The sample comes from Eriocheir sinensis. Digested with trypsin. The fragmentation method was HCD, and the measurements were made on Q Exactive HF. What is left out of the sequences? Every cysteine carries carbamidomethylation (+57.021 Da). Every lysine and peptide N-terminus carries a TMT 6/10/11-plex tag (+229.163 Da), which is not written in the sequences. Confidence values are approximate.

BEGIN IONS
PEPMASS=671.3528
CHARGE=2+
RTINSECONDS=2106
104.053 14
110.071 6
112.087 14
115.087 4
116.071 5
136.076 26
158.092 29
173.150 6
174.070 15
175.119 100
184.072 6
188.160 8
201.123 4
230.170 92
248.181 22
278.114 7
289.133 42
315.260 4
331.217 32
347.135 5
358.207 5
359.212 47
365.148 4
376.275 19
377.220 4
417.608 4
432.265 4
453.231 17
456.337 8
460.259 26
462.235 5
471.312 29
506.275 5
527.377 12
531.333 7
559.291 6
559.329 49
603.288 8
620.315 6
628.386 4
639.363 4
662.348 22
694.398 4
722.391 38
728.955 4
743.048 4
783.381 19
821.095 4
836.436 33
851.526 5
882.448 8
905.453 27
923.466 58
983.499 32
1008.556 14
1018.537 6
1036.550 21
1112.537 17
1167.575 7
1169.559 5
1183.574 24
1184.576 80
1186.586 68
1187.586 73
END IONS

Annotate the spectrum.
y1 +R 175.12, y4 +SIM 506.28, y5 +N 620.32, y6 +Y 783.38, y7 +V 882.45, y8 +T 983.50, b1 +E 359.21, b2 +T 460.26, b3 +V 559.33, b4 +Y 722.39, b5 +N 836.44, b6 +S 923.47, b7 +I 1036.55, y1-NH3 158.09, y2-NH3 289.13, y5-NH3 603.29, b6-H2O 905.45, b7-H2O 1018.54, a1 331.22, a2 432.27, a3 531.33, a4 694.40, a7 1008.56, parent-H2O++ 662.35, TV internal 201.12, YN internal 278.11, YNS-H2O internal 347.14, YNS internal 365.15, M immonium 104.05, R-NH3 immonium 112.09, Y immonium 136.08, cleaved tag 230.17

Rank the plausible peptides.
{"ETVYNSIMR": 0.99}

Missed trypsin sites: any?
The peptide contains none.